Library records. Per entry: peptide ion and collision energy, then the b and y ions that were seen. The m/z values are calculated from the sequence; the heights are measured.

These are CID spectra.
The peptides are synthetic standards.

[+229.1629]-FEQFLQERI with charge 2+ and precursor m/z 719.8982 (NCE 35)
  288.203(0.180) "y2"
  377.239(0.180) "b1"
  417.246(0.050) "y3"
  506.281(0.440) "b2"
  545.304(0.120) "y4"
  634.340(0.270) "b3"
  654.351(1.000) "b8^2"
  658.388(0.110) "y5"
  781.408(0.470) "b4"
  805.457(0.140) "y6"
  894.492(0.590) "b5"
  933.515(0.460) "y7"
  1022.551(0.310) "b6"
  1062.558(0.320) "y8"
  1151.593(0.470) "b7"

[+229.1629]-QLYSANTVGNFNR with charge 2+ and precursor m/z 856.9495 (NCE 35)
  289.162(0.020) "y2"
  358.229(0.790) "b1"
  436.230(0.050) "y3"
  471.313(0.720) "b2"
  550.273(0.070) "y4"
  607.295(0.470) "y5"
  621.797(0.020) "y11^2"
  634.376(0.700) "b3"
  706.363(0.200) "y6"
  721.408(0.360) "b4"
  792.445(0.300) "b5"
  807.411(0.200) "y7"
  906.488(0.310) "b6"
  921.454(0.320) "y8"
  992.491(0.350) "y9"
  1007.536(0.310) "b7"
  1079.523(1.000) "y10"
  1106.604(0.360) "b8"
  1163.626(0.110) "b9"
  1242.586(0.990) "y11"
  1277.669(0.120) "b10"
  1355.670(0.910) "y12"
  1424.737(0.070) "b11"
  1538.780(0.200) "b12"

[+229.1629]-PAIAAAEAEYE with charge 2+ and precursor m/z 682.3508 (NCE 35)
  311.124(0.351) "y2"
  398.260(0.018) "b2"
  440.166(0.035) "y3"
  511.203(0.263) "y4"
  582.381(0.105) "b4"
  640.246(0.140) "y5"
  653.418(0.175) "b5"
  711.283(0.070) "y6"
  724.456(0.228) "b6"
  782.320(0.053) "y7"
  853.498(0.456) "b7"
  924.535(0.211) "b8"
  1053.578(1.000) "b9"
  1216.641(0.018) "b10"

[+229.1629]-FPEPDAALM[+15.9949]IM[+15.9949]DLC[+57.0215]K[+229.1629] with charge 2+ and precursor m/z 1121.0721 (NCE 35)
  377.239(0.286) "b1"
  536.306(0.143) "y2"
  603.334(0.428) "b3"
  649.390(0.714) "y3"
  764.417(0.143) "y4"
  815.414(1.000) "b5"
  819.909(0.143) "y12^2"
  932.956(0.286) "y14^2"
  957.488(0.143) "b7"
  1070.572(0.143) "b8"
  1426.731(0.428) "y10"
  1592.754(0.143) "b12"
  1638.810(0.143) "y12"
  1864.906(0.286) "y14"
  1865.869(0.143) "b14"

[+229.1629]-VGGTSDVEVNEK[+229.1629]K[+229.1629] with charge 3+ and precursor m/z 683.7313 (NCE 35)
  329.239(0.100) "b1"
  367.270(0.200) "y2^2"
  376.276(0.120) "y1"
  386.260(0.040) "b2"
  431.792(0.130) "y3^2"
  443.282(0.050) "b3"
  488.813(0.170) "y4^2"
  538.347(0.500) "y5^2"
  544.329(0.060) "b4"
  602.869(0.070) "y6^2"
  631.361(0.110) "b5"
  652.403(1.000) "y7^2"
  709.916(0.050) "y8^2"
  733.534(0.120) "y2"
  746.388(0.680) "b6"
  753.432(0.100) "y9^2"
  803.956(0.070) "y10^2"
  832.467(0.090) "y11^2"
  837.459(0.160) "b12^2"
  845.457(0.070) "b7"
  860.978(0.820) "y12^2"
  862.576(0.310) "y3"
  974.499(0.260) "b8"
  976.619(0.160) "y4"
  1073.568(0.080) "b9"
  1075.688(0.080) "y5"
  1187.611(0.030) "b10"
  1204.730(0.040) "y6"
  1303.799(0.020) "y7"
  1316.653(0.060) "b11"

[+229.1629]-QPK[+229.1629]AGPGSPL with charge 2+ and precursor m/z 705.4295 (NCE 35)
  229.155(0.040) "y2"
  358.229(0.210) "b1"
  455.282(0.010) "b2"
  470.261(0.100) "y5"
  519.329(0.020) "b6^2"
  526.819(0.040) "y9^2"
  527.282(0.030) "y6"
  547.840(0.160) "b7^2"
  591.356(1.000) "b8^2"
  639.882(0.050) "b9^2"
  812.539(0.040) "b3"
  883.577(0.060) "b4"
  940.598(0.070) "b5"
  955.577(0.010) "y8"
  1052.630(0.390) "y9"
  1094.672(0.010) "b7"
  1181.704(0.080) "b8"